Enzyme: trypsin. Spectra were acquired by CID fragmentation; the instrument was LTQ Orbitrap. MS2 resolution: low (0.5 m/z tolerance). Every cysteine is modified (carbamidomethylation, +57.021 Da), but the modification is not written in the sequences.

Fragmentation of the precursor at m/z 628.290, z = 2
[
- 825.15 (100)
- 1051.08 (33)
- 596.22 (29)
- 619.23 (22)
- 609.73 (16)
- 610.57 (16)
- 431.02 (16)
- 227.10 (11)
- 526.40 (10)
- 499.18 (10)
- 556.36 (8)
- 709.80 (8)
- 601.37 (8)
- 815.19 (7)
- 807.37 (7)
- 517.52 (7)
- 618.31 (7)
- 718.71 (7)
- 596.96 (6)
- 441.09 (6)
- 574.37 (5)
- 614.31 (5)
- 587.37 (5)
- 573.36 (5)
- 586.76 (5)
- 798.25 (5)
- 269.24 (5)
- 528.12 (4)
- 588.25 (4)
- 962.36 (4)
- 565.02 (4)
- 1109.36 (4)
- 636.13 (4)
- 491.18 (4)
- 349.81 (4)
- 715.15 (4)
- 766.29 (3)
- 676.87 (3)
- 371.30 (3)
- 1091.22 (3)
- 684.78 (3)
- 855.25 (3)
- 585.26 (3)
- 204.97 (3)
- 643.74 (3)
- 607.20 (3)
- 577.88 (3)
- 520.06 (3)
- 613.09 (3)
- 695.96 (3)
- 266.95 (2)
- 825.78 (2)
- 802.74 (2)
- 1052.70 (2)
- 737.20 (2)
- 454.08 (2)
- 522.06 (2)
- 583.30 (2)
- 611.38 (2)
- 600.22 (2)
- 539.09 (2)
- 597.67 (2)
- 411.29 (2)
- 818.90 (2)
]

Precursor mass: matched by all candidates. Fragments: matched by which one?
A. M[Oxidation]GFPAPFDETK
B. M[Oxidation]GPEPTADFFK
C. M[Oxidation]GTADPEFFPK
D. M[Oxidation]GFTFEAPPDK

Candidate B: M[Oxidation]GPEPTADFFK.

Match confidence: 0.99
Annotated peaks: y7 = 825.15, y9 = 1051.08, parent-H2O++ = 619.23, b4 = 431.02, y9++ = 526.40, y4 = 556.36, b8 = 815.19, y7-H2O = 807.37, y3 = 441.09, b5 = 528.12, b9 = 962.36, b10 = 1109.36, b2 = 204.97, y4-NH3 = 539.09